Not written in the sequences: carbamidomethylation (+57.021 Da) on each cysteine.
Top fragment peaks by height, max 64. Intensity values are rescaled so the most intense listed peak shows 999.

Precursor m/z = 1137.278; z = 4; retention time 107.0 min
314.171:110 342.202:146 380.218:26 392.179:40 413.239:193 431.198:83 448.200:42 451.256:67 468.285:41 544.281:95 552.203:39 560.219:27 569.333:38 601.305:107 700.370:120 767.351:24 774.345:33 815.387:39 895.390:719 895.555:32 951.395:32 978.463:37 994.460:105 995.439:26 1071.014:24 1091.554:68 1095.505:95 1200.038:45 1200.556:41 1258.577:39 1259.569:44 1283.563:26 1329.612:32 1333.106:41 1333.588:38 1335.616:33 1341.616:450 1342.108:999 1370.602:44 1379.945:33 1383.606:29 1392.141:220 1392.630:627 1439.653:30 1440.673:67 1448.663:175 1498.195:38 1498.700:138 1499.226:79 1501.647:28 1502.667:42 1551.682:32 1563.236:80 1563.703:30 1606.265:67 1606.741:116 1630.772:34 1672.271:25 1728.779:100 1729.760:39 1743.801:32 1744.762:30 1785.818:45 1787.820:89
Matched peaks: 314.171 [LEA internal], 342.202 [b3], 392.179 [DYI internal], 413.239 [b4], 448.200 [y7²⁺], 544.281 [b5], 552.203 [y4], 601.305 [b6], 700.370 [b7], 815.387 [b8], 895.390 [y7], 978.463 [b9], 994.460 [y8], 1071.014 [y17²⁺], 1091.554 [b10], 1095.505 [y9], 1200.038 [y19²⁺], 1258.577 [y10], 1259.569 [y10 iso1], 1333.106 [y22-NH3²⁺], 1335.616 [b12], 1341.616 [y22²⁺], 1342.108 [y22²⁺ iso1], 1370.602 [y11-NH3], 1383.606 [y23-NH3²⁺], 1392.141 [y23²⁺], 1439.653 [y24-H2O²⁺], 1448.663 [y24²⁺], 1498.195 [y25²⁺], 1501.647 [y12], 1551.682 [b14], 1606.265 [y27²⁺], 1743.801 [y14]
Likeliest peptide: VLEAMGVDYIDESEVLTPADEEFHLNKNEYTVPFVCGCR
Probability correct: 0.99
Modified residues: only the fixed ones
Elemental formula: C199H301N49O67S3
Bonds covered: 22 of 38
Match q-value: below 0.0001
Source protein: Pyridoxal 5'-phosphate synthase subunit PdxS (pdxS, P37527)
Measured neutral mass: 4545.083 Da
Residues the ladder does not order: V1-E3, D11-E12, S13-E14, P18-D20, F23-L25, N26-K27, N28-E29, P33-V35, C36-R39

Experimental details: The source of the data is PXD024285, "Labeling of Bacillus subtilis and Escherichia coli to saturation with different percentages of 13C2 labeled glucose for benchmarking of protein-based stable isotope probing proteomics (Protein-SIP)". Organisms in this study: Escherichia coli and Bacillus subtilis subsp. subtilis 6051-HGW. Sample conditions: strain: ATCC 6051; material: cells; medium: Bacillus minimal medium with glucose; treatment: glucose-2-13C labeling; dose: 0% 13C2 glucose (natural abundance). Proteins were proteolysed with trypsin. The measurements used Q Exactive Plus as the mass spectrometer and HCD for fragmentation.